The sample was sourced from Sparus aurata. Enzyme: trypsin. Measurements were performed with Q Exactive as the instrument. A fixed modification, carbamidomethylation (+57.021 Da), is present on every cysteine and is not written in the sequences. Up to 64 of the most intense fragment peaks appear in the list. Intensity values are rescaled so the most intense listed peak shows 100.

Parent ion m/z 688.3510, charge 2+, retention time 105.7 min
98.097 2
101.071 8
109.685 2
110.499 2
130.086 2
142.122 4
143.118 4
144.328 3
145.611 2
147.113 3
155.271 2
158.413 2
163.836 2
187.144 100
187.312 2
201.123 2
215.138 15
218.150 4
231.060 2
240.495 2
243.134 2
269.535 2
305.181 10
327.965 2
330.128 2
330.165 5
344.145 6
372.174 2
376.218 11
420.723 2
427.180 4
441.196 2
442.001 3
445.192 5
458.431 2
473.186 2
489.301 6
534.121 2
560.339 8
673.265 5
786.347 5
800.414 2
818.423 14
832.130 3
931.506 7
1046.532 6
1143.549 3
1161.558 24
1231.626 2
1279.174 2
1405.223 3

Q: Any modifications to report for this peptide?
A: No modification to report.

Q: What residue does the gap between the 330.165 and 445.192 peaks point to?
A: The two peaks differ by 115.027; this matches aspartate (D), residue mass 115.027.

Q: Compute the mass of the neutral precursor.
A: 1374.687 Da, calculated as (m/z − 1.00728) × 2.

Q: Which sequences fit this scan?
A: TIDDLEEALASAK - 99%

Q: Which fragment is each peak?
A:
ion	m/z
y1-NH3	130.086
y1	147.113
a2	187.144
y2-NH3	201.123
b2	215.138
y2	218.150
internal-DD	231.060
internal-LE	243.134
y3	305.181
internal-EEA	330.128
b3	330.165
internal-IDD	344.145
internal-LEE	372.174
y4	376.218
b4-H2O	427.180
b4	445.192
internal-DDLE	473.186
y5	489.301
y6	560.339
y8-H2O	800.414
y8	818.423
y9	931.506
y10	1046.532
y11-H2O	1143.549
y11	1161.558

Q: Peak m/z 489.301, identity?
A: The ion y5 gives the peak at m/z 489.301; it corresponds to the last 5 residues (LASAK), charge 1+.

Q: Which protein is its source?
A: Tropomyosin alpha-3 chain-like (LOC115581997, A0A671UX99), residues 217 to 229.